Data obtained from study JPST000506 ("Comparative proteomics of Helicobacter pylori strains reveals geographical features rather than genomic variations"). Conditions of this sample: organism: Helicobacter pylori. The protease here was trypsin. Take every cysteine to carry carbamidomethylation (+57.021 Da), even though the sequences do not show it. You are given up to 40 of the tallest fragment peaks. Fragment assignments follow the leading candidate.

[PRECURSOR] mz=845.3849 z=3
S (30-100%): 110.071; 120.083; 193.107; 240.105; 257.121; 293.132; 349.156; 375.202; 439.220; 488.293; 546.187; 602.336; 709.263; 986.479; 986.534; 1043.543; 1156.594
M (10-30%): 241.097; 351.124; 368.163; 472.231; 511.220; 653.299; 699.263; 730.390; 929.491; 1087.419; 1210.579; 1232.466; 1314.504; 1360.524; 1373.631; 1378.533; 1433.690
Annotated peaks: 375.20 -> y3 | 488.29 -> y4 | 602.34 -> y5 | 730.39 -> y6 | 929.49 -> y8 | 1043.54 -> y10 | 1156.59 -> y11 | 1087.42 -> b10 | 1378.53 -> b12 | 546.19 -> b5-H2O | 709.26 -> b6-H2O | 1232.47 -> b11-H2O | 1360.52 -> b12-H2O | 349.16 -> internal GYQ | 368.16 -> internal GFY | 120.08 -> imm F
Top hit: EDDGFYM[Oxidation]GVGYQIGGAQQNINNK (confidence 0.90)
Error: +5.9 ppm
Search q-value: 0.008
Peptide ends: one end was not made by the enzyme